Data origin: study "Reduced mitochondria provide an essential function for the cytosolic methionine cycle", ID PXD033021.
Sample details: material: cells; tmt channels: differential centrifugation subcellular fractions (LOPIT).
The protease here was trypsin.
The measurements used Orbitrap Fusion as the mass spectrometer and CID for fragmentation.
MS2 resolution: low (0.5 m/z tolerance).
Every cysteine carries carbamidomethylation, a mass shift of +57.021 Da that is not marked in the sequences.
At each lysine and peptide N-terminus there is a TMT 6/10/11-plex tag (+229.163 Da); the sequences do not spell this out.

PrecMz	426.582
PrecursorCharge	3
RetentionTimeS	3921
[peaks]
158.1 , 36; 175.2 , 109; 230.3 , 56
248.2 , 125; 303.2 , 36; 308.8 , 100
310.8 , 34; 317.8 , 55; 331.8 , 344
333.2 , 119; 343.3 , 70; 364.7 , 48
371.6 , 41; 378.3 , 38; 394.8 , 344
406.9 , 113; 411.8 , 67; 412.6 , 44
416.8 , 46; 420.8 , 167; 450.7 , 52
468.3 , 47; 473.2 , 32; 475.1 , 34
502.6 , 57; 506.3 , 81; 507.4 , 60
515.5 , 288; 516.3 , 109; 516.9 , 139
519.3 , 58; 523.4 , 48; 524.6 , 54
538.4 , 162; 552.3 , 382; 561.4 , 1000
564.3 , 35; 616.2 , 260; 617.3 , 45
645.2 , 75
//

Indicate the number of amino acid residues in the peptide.
Length: 8 residues.

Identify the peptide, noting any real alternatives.
LYRPWSAR, near certain, 99%

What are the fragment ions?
{"175.2": "y1", "308.8": "y5(2+)", "331.8": "b3(2+)", "333.2": "y3", "343.3": "b1", "420.8": "precursor-18(3+)", "468.3": "y7(2+)", "473.2": "b5(2+)", "506.3": "b2", "516.9": "b6(2+)", "519.3": "y4", "552.3": "b7(2+)", "616.2": "y5", "617.3": "y5 isotope"}

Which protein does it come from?
pyruvate dehydrogenase (NADP(+)) (B0F472), residues 303 to 310; number of other genes with the same peptide: 1.